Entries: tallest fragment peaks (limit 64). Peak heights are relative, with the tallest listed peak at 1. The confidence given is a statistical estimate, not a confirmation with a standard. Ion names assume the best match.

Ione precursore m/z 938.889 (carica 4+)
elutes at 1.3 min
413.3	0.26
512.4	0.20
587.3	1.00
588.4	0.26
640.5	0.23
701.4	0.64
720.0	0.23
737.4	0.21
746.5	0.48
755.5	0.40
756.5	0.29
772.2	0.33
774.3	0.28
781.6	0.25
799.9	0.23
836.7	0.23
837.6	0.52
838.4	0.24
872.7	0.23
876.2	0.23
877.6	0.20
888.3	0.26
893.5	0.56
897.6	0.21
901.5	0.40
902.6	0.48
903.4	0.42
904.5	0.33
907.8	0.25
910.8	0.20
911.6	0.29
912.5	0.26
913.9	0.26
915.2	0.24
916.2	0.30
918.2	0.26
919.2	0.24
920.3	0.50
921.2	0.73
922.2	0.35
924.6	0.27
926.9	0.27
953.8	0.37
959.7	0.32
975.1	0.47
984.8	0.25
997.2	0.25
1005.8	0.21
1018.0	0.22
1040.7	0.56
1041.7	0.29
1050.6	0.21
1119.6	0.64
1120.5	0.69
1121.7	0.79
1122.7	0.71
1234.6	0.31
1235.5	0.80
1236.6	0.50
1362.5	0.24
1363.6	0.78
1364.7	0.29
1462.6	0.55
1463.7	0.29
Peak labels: y5 at 587.3, y6 at 701.4, y8 at 901.5, y16^2 at 975.1, y17^2 at 1040.7, b7 at 774.3, b9 at 1050.6, b13^2 at 720.0, b14^2 at 755.5, b16^2 at 902.6, y15^2 or b16-18^2 at 893.5, y5 13C at 588.4
Likeliest peptide: RVDTC(cam)AAEFATDTAYMYSTYEDEC(cam)EANPSVER via the M+1 peak
Assignment confidence: low
Could also be: RVDTC(cam)AAEFATDTAYMYSTYEDEC(cam)EANPSIDR via the M+1 peak [low]

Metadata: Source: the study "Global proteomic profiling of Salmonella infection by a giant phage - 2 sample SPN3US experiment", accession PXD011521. Digestion of the proteins employed trypsin. The instrument used was LTQ Orbitrap Velos. Fragment m/z values are accurate only to about 0.5.